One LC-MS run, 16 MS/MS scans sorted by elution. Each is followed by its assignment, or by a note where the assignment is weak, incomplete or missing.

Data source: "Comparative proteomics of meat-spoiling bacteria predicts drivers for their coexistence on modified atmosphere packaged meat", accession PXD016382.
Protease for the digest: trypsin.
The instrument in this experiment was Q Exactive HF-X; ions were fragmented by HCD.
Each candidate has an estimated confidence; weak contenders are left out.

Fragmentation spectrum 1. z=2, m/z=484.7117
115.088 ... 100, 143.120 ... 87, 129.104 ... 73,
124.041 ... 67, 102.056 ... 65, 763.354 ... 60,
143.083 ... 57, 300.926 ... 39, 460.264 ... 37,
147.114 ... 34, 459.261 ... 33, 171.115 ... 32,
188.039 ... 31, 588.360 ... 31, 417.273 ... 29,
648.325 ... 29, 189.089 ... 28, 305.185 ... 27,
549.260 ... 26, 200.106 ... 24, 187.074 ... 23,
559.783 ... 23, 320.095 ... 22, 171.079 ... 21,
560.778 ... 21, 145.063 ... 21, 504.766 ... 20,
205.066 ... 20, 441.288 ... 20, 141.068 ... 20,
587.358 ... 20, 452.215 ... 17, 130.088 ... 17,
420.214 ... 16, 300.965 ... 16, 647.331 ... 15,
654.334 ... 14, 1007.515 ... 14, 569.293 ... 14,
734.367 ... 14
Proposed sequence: GM(ox)DVEDTGK with an M+1 precursor
Confidence: firm
Chemical formula: C37H62N10O18S
Organism: Carnobacterium maltaromaticum
Marked peaks:
129.10,y(1)-H2O+
102.06,imm E
763.35,y(7)+
147.11,y(1)+
648.33,y(6)+
305.19,y(3)+
549.26,y(5)+
320.10,b(3)+
205.07,b(2)+
141.07,b(2)-CH4SO+
130.09,y(1)-NH3+
420.21,y(4)+

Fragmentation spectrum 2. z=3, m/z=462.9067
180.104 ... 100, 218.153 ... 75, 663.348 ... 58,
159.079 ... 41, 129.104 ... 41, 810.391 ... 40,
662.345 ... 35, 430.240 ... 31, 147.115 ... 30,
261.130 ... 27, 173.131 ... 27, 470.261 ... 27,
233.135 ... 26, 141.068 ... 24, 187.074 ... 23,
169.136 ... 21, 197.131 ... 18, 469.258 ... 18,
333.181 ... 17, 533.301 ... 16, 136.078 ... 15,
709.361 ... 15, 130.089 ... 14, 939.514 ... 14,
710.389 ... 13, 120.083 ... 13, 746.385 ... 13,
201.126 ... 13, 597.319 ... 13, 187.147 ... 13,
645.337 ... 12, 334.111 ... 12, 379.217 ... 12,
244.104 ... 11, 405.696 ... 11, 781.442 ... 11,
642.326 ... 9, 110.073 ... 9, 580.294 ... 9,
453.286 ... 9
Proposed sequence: GEM(ox)ISAAIQHQGK with an M+1 precursor
Confidence: firm
Chemical formula: C57H96N18O20S
Organism: Carnobacterium maltaromaticum
Marked peaks:
159.08,a(2)+
129.10,y(1)-H2O+
147.12,y(1)+
470.26,y(9)++
187.07,b(2)+
469.26,y(4)+
130.09,y(1)-NH3+
939.51,y(9)+
597.32,y(5)+
334.11,b(3)+
379.22,int(IQH)
781.44,y(7)+
110.07,imm H
580.29,y(5)-NH3+

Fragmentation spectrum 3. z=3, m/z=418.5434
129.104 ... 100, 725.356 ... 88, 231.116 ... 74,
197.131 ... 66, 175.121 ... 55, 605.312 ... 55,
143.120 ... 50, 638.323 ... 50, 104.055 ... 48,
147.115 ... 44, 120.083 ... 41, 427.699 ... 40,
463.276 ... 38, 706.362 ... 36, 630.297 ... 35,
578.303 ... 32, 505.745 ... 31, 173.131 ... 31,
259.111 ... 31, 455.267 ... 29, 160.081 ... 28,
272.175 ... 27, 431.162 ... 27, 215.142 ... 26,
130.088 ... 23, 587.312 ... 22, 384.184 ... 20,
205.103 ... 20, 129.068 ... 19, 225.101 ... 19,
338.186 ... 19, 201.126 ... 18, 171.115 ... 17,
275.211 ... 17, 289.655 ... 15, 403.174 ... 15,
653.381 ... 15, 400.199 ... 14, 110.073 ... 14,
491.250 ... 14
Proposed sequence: EIGVSHYEYR with an M+1 precursor
Confidence: firm
Chemical formula: C56H81N15O18
Organism: Carnobacterium maltaromaticum
Marked peaks:
175.12,y(1)+
605.31,b(6)-H2O+
427.70,y(6)++
630.30,y(4)+
505.75,y(8)++
215.14,a(2)+
384.18,y(5)++
338.19,y(2)+
110.07,imm H

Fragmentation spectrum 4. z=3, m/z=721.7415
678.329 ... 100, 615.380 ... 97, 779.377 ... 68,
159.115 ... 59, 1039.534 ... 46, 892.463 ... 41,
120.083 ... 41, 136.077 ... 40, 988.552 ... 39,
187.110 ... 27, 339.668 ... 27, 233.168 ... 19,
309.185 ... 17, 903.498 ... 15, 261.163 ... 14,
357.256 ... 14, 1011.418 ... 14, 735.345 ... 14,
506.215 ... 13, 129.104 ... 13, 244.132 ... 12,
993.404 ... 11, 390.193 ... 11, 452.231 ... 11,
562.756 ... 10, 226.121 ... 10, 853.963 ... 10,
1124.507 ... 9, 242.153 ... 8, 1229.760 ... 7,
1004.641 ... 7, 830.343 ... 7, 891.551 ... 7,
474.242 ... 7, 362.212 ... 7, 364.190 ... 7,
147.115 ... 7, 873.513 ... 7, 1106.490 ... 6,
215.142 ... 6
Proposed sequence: SVGLVDEIGYKEDAINALKK with an M+1 precursor
Confidence: good
Chemical formula: C96H160N24O32
Organism: Carnobacterium maltaromaticum
Marked peaks:
159.12,a(2)+
136.08,imm Y
988.55,y(18)++
187.11,b(2)+
903.50,y(16)++
129.10,y(1)-H2O+
244.13,b(3)+
226.12,b(3)-H2O+
853.96,y(15)++
147.12,y(1)+

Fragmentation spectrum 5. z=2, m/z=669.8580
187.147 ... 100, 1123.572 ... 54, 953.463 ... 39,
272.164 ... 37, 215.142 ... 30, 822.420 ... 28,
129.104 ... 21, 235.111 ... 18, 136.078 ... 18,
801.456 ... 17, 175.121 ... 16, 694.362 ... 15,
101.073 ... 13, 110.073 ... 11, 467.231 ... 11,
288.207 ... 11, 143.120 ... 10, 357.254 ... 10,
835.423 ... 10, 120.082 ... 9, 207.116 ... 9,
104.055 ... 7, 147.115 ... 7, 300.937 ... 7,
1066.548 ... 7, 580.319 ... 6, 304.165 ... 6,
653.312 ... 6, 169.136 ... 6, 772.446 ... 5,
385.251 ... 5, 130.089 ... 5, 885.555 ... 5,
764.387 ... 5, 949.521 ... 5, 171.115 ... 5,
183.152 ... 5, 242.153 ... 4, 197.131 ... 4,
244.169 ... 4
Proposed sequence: TLGLMQNLYER with an M+1 precursor
Confidence: firm
Chemical formula: C58H96N16O18S
Organism: Carnobacterium maltaromaticum
Marked peaks:
187.15,a(2)+
1123.57,y(9)+
953.46,y(7)+
272.16,b(3)+
215.14,b(2)+
822.42,y(6)+
136.08,imm Y
175.12,y(1)+
694.36,y(5)+
101.07,imm Q
467.23,y(3)+
143.12,int(LG-CO)
357.25,a(4)+
104.06,imm M
1066.55,y(8)+
580.32,y(4)+
304.17,y(2)+
385.25,b(4)+
171.12,int(LG)
197.13,b(2)-H2O+
244.17,a(3)+

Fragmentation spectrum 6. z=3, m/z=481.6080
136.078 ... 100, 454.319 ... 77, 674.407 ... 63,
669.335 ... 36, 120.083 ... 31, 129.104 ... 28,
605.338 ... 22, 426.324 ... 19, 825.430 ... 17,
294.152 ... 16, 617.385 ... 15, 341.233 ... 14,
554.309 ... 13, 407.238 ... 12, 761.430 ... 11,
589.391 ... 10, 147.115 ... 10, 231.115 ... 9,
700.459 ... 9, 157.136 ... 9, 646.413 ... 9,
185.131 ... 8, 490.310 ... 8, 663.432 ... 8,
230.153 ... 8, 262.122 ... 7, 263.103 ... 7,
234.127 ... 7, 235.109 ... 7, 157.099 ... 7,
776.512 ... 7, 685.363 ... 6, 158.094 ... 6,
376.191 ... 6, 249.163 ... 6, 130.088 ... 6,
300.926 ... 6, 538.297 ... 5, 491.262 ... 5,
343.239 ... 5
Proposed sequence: RIALYGVDFLM(ox)K with an M+1 precursor
Confidence: firm
Chemical formula: C67H108N16O17S
Organism: Carnobacterium maltaromaticum
Marked peaks:
136.08,imm Y
454.32,b(4)+
674.41,b(6)+
669.34,y(5)+
120.08,imm F
129.10,y(1)-H2O+
605.34,y(5)-CH4SO+
426.32,a(4)+
825.43,y(7)+
294.15,y(2)+
617.39,b(5)+
341.23,b(3)+
554.31,y(4)+
407.24,y(3)+
761.43,y(7)-CH4SO+
589.39,a(5)+
147.12,y(1)+
157.14,int(IA-CO)
646.41,a(6)+
185.13,int(IA)
490.31,y(4)-CH4SO+
230.15,y(2)-CH4SO+
157.10,int(GV)
376.19,y(6)-NH3++
130.09,y(1)-NH3+
343.24,y(3)-CH4SO+

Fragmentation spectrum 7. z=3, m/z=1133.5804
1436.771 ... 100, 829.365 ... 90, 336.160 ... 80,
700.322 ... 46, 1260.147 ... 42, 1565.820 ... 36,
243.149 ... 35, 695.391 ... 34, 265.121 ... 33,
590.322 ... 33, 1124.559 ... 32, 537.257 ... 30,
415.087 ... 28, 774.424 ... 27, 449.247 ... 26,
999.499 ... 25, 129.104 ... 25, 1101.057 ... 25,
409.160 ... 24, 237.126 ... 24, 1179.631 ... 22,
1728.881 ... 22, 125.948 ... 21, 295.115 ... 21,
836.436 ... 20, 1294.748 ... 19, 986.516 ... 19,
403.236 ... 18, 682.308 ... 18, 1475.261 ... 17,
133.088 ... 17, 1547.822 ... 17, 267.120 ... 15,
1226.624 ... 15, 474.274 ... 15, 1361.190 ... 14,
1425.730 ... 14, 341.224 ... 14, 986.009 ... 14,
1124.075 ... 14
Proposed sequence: TYAIVETTPEEIDVTYYDPTHKPVGGLNFK with an M+1 precursor
Confidence: tentative
Marked peaks:
336.16,b(3)+
1260.15,y(22)++
265.12,b(2)+
449.25,b(4)+
129.10,y(1)-H2O+
237.13,a(2)+
1294.75,y(12)+
1475.26,y(26)++
1361.19,y(24)++
1425.73,y(25)++

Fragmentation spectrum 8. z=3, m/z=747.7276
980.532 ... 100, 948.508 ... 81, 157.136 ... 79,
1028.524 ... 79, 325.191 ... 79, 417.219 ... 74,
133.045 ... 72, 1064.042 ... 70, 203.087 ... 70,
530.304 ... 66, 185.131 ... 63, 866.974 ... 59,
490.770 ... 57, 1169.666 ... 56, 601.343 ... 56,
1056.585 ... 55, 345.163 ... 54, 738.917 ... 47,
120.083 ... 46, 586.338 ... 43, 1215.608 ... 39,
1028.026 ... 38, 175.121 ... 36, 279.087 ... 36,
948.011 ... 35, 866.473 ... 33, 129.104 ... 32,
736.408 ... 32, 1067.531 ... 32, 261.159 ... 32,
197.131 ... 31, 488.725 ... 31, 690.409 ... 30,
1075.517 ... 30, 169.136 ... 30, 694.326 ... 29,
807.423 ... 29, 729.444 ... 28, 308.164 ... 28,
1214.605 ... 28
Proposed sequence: IAC(cam)YGVRPNEVPFFQSLNK with an M+2 precursor
Confidence: good
Chemical formula: C102H155N27O28S
Organism: Carnobacterium maltaromaticum
Marked peaks:
980.53,y(8)+
948.51,y(16)++ isotope
157.14,a(2)+
1028.52,y(17)++ isotope
133.05,imm C(cam)
185.13,b(2)+
866.97,y(15)++ isotope
490.77,y(8)++
345.16,b(3)+
120.08,imm F
1028.03,y(17)++
948.01,y(16)++
866.47,y(15)++
129.10,y(1)-H2O+
736.41,y(6)+
261.16,y(2)+

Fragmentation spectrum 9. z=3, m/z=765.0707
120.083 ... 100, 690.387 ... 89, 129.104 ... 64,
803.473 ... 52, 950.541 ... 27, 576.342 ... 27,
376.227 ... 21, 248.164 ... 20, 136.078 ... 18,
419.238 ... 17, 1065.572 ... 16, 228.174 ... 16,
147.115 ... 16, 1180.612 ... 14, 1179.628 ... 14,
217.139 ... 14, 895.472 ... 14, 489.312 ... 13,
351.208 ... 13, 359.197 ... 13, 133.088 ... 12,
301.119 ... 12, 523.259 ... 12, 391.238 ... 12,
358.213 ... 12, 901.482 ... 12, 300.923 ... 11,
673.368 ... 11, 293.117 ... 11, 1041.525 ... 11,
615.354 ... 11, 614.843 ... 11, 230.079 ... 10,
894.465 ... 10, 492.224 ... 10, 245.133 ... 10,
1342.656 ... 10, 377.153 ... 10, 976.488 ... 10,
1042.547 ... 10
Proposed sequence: VKYVSSETFANDFINSIQTK with an M+2 precursor
Confidence: firm
Chemical formula: C103H159N25O34
Marked peaks:
120.08,imm F
690.39,y(6)+
129.10,y(1)-H2O+
803.47,y(7)+
950.54,y(8)+
576.34,y(5)+
376.23,y(3)+
248.16,y(2)+
136.08,imm Y
1065.57,y(9)+
228.17,b(2)+
147.12,y(1)+
1179.63,y(10)+
895.47,b(8)+ isotope
489.31,y(4)+
359.20,y(3)-NH3+
301.12,int(AND)
391.24,b(3)+
358.21,y(3)-H2O+
230.08,int(ND)
894.47,b(8)+
377.15,int(NDF)

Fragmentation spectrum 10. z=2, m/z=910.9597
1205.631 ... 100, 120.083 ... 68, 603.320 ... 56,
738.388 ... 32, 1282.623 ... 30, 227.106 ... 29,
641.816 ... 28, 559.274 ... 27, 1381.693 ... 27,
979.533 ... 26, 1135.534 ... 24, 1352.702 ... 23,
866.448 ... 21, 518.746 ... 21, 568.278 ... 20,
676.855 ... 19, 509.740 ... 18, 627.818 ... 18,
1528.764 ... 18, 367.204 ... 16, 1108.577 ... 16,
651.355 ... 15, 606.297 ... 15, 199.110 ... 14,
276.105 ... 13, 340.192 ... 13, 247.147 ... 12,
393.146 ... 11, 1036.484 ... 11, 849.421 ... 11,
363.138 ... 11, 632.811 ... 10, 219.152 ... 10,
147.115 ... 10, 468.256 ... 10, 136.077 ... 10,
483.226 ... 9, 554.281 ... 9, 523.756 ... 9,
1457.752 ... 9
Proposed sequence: none found

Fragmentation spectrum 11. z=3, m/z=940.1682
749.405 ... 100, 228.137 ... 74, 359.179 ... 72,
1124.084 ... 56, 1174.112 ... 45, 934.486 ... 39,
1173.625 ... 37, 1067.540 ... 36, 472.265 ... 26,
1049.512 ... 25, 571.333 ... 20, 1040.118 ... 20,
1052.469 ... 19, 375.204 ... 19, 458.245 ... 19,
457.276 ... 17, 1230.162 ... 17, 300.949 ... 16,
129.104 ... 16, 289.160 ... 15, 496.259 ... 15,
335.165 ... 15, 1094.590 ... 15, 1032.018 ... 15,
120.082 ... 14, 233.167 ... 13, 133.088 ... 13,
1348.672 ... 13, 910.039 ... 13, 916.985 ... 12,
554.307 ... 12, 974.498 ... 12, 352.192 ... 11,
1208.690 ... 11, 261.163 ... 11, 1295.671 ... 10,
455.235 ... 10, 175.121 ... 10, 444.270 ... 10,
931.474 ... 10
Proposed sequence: LNMLVLADDSGLKVDALDGQPGVYSAR with an M+1 precursor
Confidence: firm
Chemical formula: C122H201N33O41S
Organism: Carnobacterium maltaromaticum
Marked peaks:
749.41,y(7)+
228.14,b(2)+
359.18,b(3)+
1124.08,y(22)++
934.49,y(9)+
1173.63,y(23)++
1067.54,y(21)++
472.27,b(4)+
1049.51,y(10)+
571.33,b(5)+
375.20,y(7)++
458.25,int(NMLV)
1230.16,y(24)++
289.16,y(5)-H2O++
496.26,y(4)+
1032.02,y(20)++
1348.67,y(13)+
916.99,y(18)++
554.31,b(5)-NH3+
974.50,y(19)++
1295.67,y(25)++
455.24,b(4)-NH3+
175.12,y(1)+
444.27,a(4)+

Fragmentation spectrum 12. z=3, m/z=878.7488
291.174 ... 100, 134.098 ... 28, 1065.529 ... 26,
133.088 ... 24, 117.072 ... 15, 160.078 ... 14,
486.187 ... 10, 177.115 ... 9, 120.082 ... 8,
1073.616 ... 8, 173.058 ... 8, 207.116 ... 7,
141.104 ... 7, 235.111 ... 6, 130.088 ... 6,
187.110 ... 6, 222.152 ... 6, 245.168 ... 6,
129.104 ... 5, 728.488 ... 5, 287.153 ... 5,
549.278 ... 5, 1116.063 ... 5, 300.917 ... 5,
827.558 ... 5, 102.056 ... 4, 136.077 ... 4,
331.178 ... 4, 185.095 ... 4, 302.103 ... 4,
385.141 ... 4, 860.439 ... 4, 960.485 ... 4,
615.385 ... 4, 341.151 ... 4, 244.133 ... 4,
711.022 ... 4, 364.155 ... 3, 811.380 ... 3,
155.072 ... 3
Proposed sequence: GDETTPNEAGLAFYDKIFDEC(cam)LK with an M+1 precursor
Confidence: tentative
Marked peaks:
1065.53,y(18)++
486.19,b(5)-H2O+
120.08,imm F
173.06,b(2)+
130.09,y(1)-NH3+
129.10,y(1)-H2O+
549.28,y(4)+
1116.06,y(19)++
102.06,imm E
136.08,imm Y
302.10,b(3)+
385.14,b(4)-H2O+
341.15,int(PNE)
811.38,y(6)+

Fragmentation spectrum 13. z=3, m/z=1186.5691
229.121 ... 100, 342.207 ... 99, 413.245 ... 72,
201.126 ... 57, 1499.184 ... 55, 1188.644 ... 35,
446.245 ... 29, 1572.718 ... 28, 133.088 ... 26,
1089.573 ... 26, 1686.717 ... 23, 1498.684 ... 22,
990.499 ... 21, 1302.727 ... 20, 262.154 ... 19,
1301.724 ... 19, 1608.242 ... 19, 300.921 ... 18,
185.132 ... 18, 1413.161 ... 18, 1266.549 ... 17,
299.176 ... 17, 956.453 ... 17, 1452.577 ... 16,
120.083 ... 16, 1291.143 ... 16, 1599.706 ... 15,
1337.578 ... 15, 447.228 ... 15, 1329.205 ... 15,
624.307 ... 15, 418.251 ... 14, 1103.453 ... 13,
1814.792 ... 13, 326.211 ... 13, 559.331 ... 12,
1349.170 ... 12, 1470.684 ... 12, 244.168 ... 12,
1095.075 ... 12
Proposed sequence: no confident match

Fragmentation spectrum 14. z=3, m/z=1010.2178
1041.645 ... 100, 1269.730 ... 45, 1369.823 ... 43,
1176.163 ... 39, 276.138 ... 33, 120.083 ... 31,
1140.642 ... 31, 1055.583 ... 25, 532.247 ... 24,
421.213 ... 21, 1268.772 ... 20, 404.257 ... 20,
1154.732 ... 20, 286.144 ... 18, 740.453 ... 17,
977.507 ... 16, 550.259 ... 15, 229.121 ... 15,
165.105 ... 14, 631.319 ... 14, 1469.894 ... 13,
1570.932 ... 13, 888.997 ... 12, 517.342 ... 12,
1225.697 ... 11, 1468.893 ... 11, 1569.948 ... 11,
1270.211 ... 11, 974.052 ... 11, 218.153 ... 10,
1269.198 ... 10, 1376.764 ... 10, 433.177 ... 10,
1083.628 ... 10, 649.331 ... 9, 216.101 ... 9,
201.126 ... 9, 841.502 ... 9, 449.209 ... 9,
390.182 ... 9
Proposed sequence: FQNTSVAGIYAVGDITGHLELTPVAVAAGR with an M+1 precursor
Confidence: good
Chemical formula: C135H215N37O42
Organism: Carnobacterium maltaromaticum
Marked peaks:
1176.16,y(24)++
276.14,b(2)+
120.08,imm F
1140.64,y(23)++
1055.58,y(21)++
286.14,int(GDI)
740.45,y(8)+
889.00,y(18)++
1225.70,y(25)++
974.05,y(20)++
1269.20,y(26)++
1376.76,y(28)++
1083.63,y(11)+
841.50,y(9)+
390.18,b(3)+

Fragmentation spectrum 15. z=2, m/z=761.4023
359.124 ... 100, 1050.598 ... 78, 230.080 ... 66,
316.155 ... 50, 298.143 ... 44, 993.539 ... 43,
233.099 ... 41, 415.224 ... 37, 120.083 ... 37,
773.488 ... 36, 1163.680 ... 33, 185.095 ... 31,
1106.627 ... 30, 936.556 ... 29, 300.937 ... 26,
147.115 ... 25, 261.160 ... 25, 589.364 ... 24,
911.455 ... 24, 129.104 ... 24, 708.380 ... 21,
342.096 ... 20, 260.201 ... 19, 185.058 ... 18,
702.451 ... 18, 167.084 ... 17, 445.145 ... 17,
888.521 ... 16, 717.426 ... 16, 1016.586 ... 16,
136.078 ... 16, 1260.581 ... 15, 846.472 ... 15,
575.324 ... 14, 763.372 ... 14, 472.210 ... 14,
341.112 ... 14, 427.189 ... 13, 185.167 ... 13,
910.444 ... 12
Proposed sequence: NN(deam)EINYAITEVLK
Confidence: tentative
Next best: N(deam)NEINYAITEVLK [speculative]
Organism: Carnobacterium maltaromaticum
Marked peaks (first sequence):
359.12,b(3)+
1050.60,y(9)+
230.08,b(2)+
415.22,int(AITE)
773.49,y(7)+
1163.68,y(10)+
936.56,y(8)+
147.12,y(1)+
589.36,y(5)+
129.10,y(1)-H2O+
342.10,b(3)-NH3+
260.20,y(2)+
702.45,y(6)+
136.08,imm Y
472.21,b(4)+
341.11,b(3)-H2O+

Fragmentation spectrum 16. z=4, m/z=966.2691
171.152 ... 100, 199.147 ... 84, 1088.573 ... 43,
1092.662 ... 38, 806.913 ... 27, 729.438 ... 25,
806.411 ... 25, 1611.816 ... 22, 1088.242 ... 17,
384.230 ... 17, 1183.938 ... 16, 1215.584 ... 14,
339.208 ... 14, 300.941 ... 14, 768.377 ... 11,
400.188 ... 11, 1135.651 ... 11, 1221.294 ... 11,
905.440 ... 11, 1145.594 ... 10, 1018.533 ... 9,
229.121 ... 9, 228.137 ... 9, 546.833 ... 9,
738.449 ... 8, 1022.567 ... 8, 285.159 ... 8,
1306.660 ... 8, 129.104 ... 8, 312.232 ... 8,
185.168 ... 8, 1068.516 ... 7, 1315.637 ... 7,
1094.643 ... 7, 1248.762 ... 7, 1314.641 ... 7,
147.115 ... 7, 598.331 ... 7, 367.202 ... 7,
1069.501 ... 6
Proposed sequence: VVIDGNPLLEVVSQDKATEQLPTVVFYHGWTNYK with an M+2 precursor
Confidence: good
Chemical formula: C178H271N43O53
Organism: Carnobacterium maltaromaticum
Marked peaks:
171.15,a(2)+
199.15,b(2)+
1088.57,y(28)+++ isotope
806.91,y(13)++ isotope
806.41,y(13)++
1611.82,y(13)+
1088.24,y(28)+++
1215.58,y(9)+
339.21,int(QLP)
768.38,y(6)+
400.19,int(IDGN)
1221.29,y(32)+++
905.44,y(7)+
229.12,int(ID)
1306.66,y(22)++
129.10,y(1)-H2O+
312.23,b(3)+
1315.64,y(10)+ isotope
1314.64,y(10)+
147.12,y(1)+
598.33,b(6)+